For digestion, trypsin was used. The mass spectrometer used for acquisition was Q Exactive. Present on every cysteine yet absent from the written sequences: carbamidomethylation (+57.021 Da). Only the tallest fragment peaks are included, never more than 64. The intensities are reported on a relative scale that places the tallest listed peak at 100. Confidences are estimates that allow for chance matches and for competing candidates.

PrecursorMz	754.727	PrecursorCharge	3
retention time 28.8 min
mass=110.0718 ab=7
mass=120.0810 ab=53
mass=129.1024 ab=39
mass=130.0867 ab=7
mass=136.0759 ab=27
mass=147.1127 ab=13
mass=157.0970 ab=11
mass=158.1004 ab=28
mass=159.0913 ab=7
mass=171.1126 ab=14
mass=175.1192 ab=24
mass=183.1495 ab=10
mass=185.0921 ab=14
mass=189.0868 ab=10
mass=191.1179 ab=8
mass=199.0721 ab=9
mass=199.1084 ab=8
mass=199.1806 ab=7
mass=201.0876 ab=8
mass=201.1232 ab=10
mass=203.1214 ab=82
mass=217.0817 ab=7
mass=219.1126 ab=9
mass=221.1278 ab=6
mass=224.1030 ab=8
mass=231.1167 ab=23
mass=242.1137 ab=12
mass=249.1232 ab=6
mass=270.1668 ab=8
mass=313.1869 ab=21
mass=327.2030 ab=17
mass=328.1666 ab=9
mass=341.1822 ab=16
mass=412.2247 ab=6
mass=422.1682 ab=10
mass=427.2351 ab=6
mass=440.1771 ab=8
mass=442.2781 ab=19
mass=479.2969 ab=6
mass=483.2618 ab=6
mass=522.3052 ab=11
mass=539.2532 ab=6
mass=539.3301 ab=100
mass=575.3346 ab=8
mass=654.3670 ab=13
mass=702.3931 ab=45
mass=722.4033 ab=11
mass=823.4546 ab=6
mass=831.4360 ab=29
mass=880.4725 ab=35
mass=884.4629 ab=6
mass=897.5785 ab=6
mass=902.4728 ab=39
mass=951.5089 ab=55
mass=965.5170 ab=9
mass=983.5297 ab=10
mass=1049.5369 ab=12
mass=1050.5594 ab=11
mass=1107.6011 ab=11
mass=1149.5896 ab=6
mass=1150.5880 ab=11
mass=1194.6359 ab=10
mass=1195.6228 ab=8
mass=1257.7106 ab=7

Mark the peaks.
175.1192 -> y1+ +R; 442.2781 -> y4+ +PLG; 539.3301 -> y5+ +P; 270.1668 -> y5++; 702.3931 -> y6+ +Y; 831.4360 -> y7+ +E; 902.4728 -> y8+ +A; 1049.5369 -> y9+ +F; 1150.5880 -> y10+ +T; 231.1167 -> b2+ +MV; 328.1666 -> b3+ +P; 654.3670 -> b6+ +TKP; 884.4629 -> b8+ +MV; 983.5297 -> b9+ +V; 522.3052 -> y5-NH3+; 965.5170 -> b9-H2O+; 483.2618 -> b9-H2O++; 1195.6228 -> b11-H2O+; 203.1214 -> a2+; 171.1126 -> internal-LG; 191.1179 -> internal-FA-CO; 199.1084 -> internal-PT; 201.0876 -> internal-AE; 219.1126 -> internal-FA; 221.1278 -> internal-TF-CO; 249.1232 -> internal-TF; 327.2030 -> internal-PTK; 427.2351 -> internal-PMVV; 120.0810 -> Imm-F; 136.0759 -> Imm-Y

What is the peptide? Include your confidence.
MVPTKPMVVETFAEYPPLGR [99%]

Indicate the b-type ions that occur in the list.
b2, b3, b6, b8 and b9.